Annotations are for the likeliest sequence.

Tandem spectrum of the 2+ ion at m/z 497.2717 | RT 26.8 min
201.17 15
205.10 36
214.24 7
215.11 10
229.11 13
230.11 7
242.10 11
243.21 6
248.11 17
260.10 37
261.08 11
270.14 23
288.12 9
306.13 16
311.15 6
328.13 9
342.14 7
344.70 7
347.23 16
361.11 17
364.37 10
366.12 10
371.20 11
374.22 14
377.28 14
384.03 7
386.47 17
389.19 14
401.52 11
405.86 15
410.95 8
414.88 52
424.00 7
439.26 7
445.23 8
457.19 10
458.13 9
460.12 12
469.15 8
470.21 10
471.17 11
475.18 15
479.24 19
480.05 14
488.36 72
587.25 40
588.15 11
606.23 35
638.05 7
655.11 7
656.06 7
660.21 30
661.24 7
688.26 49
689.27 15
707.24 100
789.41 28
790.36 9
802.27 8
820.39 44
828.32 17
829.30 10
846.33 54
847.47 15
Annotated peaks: 260.10 y(2) +LK | 374.22 y(3) +N | 587.25 y(5) +VN | 688.26 y(6) +T | 344.70 y(6)++ | 789.41 y(7) +T | 846.33 y(8) +G | 424.00 y(8)++ | 205.10 b(2) +FG | 306.13 b(3) +T | 242.10 y(2)-H2O | 288.12 b(3)-H2O | 389.19 b(4)-H2O | 588.15 y(5) isotope | 689.27 y(6) isotope | 790.36 y(7) isotope
Top hit: FGTTVNNLK
Certainty: 99%
Theoretical neutral mass: 992.5291 Da | From protein: Cell wall-binding protein YocH (yocH, O34669) | Protein positions: 95-103 | Protein's organism: Bacillus subtilis | Order taken from the database: V5-N6, L8-K9

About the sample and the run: Material from Bacillus subtilis subsp. subtilis NCIB 3610 = ATCC 6051 = DSM 10 was analysed. Conditions of this sample: strain: NCIB 3610; material: pellicle biofilm cells; time: 28 h. Digestion: trypsin. The peptide ions were fragmented by HCD. MS2 resolution: low (0.5 m/z tolerance).